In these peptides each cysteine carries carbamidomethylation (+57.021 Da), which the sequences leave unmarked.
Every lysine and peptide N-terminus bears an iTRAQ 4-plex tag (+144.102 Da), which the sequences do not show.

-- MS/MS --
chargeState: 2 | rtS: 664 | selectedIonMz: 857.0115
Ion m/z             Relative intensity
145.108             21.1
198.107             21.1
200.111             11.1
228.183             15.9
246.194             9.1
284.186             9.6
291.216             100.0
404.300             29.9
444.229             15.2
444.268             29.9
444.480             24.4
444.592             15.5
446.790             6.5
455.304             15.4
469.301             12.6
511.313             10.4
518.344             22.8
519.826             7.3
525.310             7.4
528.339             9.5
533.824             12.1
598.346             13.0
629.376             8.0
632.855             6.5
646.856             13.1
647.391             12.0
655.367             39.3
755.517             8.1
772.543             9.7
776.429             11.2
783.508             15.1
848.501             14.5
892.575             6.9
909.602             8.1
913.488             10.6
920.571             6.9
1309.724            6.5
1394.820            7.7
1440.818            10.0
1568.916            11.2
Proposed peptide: RLNKHEENLK [high, 99%]
Formula: C66[13C]9H129N22[15N]3O20
Share of listed intensity explained: 60%
Backbone bonds with an ion: 7 of 9
Source protein: Large ribosomal subunit protein uL29 (RPL35, P42766)
Position in protein: 94-103
Organism: Homo sapiens
Order not fixed by the main ion series: R1-N3
Fragment assignments: intact tag = 145.108 | y1 = 291.216 | y2 = 404.300 | b5(2+) = 469.301 | b3-17 = 511.313 | y3 = 518.344 | b6-17(2+) = 525.310 | b3 = 528.339 | b6(2+) = 533.824 | b7(2+) = 598.346 | y4-18 = 629.376 | b8-17(2+) = 646.856 | y4 = 647.391 | b8(2+) = 655.367 | y5 = 776.429 | b4-17 = 783.508 | parent-17(2+) = 848.501 | y6 = 913.488 | b5-17 = 920.571 | b8 = 1309.724

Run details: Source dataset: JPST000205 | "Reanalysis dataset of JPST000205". The sample derives from Homo sapiens. The sample: strain: HCT116; material: cells; health: colorectal cancer; itraq mix: metastatic clone (116, 117) vs non-metastatic parent clone (114, 115). Peptides were produced with trypsin as the protease. What were the spectra measured on? LTQ Orbitrap Velos.